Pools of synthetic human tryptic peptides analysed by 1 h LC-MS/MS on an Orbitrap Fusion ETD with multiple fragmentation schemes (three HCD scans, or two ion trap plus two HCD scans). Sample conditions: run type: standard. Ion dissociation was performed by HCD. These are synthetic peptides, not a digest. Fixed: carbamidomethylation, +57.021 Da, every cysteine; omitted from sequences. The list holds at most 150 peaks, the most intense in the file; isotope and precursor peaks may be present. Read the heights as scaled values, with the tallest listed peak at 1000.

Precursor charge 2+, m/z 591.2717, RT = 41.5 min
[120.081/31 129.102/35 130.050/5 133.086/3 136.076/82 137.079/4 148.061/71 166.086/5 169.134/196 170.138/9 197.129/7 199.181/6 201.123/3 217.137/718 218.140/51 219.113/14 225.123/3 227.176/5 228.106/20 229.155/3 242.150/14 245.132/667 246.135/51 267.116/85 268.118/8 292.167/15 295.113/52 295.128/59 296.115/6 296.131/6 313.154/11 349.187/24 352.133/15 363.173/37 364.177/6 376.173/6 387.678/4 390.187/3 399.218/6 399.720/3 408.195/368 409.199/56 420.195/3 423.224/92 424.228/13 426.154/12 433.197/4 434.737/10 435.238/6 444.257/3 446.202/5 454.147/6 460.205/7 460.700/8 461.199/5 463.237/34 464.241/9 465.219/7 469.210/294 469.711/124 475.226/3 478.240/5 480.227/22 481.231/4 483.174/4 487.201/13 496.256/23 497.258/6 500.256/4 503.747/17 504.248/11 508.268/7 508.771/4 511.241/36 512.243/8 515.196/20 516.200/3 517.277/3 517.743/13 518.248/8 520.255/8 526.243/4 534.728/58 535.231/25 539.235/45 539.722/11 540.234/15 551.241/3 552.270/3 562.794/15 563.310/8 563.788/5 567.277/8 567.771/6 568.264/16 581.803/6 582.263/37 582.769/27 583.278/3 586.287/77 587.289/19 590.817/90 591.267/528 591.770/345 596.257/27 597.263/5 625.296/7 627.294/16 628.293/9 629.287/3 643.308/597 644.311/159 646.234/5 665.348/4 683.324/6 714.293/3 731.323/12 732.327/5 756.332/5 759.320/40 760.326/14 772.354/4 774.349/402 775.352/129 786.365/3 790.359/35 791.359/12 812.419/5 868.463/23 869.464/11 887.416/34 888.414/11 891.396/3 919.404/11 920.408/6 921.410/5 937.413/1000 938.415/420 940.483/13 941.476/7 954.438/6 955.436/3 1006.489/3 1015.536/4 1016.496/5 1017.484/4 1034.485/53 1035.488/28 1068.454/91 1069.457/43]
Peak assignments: {"120.081": "Imm-F", "130.050": "y_1-H2O", "136.076": "Imm-Y", "137.079": "Imm-Y M+1", "148.061": "y_1", "217.137": "a_2", "218.140": "a_2 M+1", "245.132": "b_2", "246.135": "b_2 M+1", "267.116": "int. MY-CO", "268.118": "int. MY-CO M+1", "292.167": "int. YK", "295.113": "int. MY", "295.128": "y_2", "296.115": "int. MY M+1", "296.131": "y_2 M+1", "313.154": "y_5-H2O++", "349.187": "int. GYK", "352.133": "int. YMG", "387.678": "y_6++", "390.187": "b_3-H2O", "408.195": "b_3", "409.199": "b_3 M+1", "423.224": "y_3", "424.228": "y_3 M+1", "426.154": "int. MYM", "460.205": "y_7-H2O++", "460.700": "y_7-NH3++", "461.199": "y_7-NH3++ M+1", "469.210": "y_7++", "469.711": "y_7++ M+1", "480.227": "int. MGYK", "481.231": "int. MGYK M+1", "483.174": "int. MYMG", "496.256": "int. GYKF", "497.258": "int. GYKF M+1", "511.241": "a_4", "512.243": "a_4 M+1", "515.196": "int. YMGY", "516.200": "int. YMGY M+1", "517.743": "b_8++", "518.248": "b_8++ M+1", "534.728": "y_8++", "535.231": "y_8++ M+1", "539.235": "b_4", "540.234": "b_4 M+1", "568.264": "a_5", "582.263": "parent-H2O++", "582.769": "parent-H2O++ M+1", "586.287": "y_4", "587.289": "y_4 M+1", "596.257": "b_5", "597.263": "b_5 M+1", "625.296": "y_5-H2O", "643.308": "y_5", "644.311": "y_5 M+1", "731.323": "a_6", "732.327": "a_6 M+1", "756.332": "y_6-H2O", "759.320": "b_6", "760.326": "b_6 M+1", "774.349": "y_6", "775.352": "y_6 M+1", "887.416": "b_7", "888.414": "b_7 M+1", "919.404": "y_7-H2O", "920.408": "y_7-H2O M+1", "921.410": "y_7-H2O M+2", "937.413": "y_7", "938.415": "y_7 M+1", "1006.489": "a_8", "1034.485": "b_8", "1035.488": "b_8 M+1", "1068.454": "y_8", "1069.457": "y_8 M+1"}
Putative peptide: LMYMGYKFE [almost certain]
PTMs: none
Chemical formula: C56H80N10O14S2
Theoretical neutral mass: 1180.5297 Da
Precursor mass error: -0.7 ppm
Precursor neutral mass: 1180.529 Da
Order not fixed by the main ion series: none